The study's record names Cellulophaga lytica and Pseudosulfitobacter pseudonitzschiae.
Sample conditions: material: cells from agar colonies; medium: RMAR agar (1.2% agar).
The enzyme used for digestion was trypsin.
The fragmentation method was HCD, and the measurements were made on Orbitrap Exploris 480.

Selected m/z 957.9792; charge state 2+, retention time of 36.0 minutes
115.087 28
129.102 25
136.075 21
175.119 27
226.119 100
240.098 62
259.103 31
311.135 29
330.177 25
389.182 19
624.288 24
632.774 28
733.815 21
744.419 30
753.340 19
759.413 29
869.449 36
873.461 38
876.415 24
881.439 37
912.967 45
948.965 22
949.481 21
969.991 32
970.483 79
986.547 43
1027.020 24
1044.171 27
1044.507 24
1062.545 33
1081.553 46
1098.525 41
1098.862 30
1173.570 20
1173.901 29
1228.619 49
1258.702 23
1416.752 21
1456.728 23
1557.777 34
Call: GSNVTDLFSIKEFENSK (almost certain, 99%)
Formula: C84H131N21O30
Monoisotopic mass: 1913.9371 Da
Precursor error: +3.5 ppm
Matched intensity: 25%
Protein match: DUF4836 family protein (Celly_1263, F0RGR2)
Residues: 38-54
Precursor neutral mass: 1913.944 Da
Residues whose order the peaks leave open: G1-N3, D6-L7, S9-I10, E12-K17
Peaks accounted for: 753.34 (y6), 881.44 (y7), 1081.55 (y9), 1228.62 (y10), 1456.73 (y12), 1557.78 (y13), 259.10 (b3), 129.10 (y1-H2O), 330.18 (y3-H2O), 876.42 (b16-NH3++), 948.97 (p-H2O++)